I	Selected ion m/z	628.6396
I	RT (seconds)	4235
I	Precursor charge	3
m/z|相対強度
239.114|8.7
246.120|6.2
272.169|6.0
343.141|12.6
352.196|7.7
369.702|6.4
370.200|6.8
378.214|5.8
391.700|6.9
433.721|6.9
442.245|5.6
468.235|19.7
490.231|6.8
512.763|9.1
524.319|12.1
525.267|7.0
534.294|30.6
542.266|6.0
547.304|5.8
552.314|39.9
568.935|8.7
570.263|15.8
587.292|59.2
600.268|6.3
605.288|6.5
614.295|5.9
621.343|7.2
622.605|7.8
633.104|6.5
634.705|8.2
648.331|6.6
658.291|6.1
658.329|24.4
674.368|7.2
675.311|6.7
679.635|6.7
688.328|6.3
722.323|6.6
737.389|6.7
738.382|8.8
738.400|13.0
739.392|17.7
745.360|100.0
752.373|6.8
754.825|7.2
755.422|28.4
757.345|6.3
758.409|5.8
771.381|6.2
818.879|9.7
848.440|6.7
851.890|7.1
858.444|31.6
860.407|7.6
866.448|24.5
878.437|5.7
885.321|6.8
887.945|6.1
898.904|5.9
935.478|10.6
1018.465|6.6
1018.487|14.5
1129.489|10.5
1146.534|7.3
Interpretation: THISIWQC[+57.0215]LSAPWER
Assignment confidence: 99%
Other possibilities: n/a
PTMs: carbamidomethylation on C8
Calculated mass: 1882.9148 Da
Error: -9.5 ppm
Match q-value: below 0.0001
From protein: Scavenger receptor cysteine-rich type 1 protein M160 (CD163L1, Q9NR16)
Residues: 1215-1229
Species: Homo sapiens
Observed mass: 1882.897 Da
Order not fixed by the main ion series: T1-H2, S4-I5, P12-R15
Peak annotations: b2 at 239.114 | b3 at 352.196 | b6²⁺ at 369.702 | a5 at 524.319 | b5-H2O at 534.294 | b5 at 552.314 | y4-NH3 at 570.263 | y4 at 587.292 | b10-NH3²⁺ at 605.288 | y10-NH3²⁺ at 658.291 | y5 at 658.329 | b6 at 738.400 | y6 at 745.360 | b7-H2O at 848.440 | y7 at 858.444 | b7 at 866.448 | y8 at 1018.487 | y9 at 1146.534

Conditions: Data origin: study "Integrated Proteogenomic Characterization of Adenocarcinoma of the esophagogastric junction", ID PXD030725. The material is from Homo sapiens. The sample: material: esophagogastric junction tissue. Enzyme used for proteolysis: trypsin. Instrument: autoflex.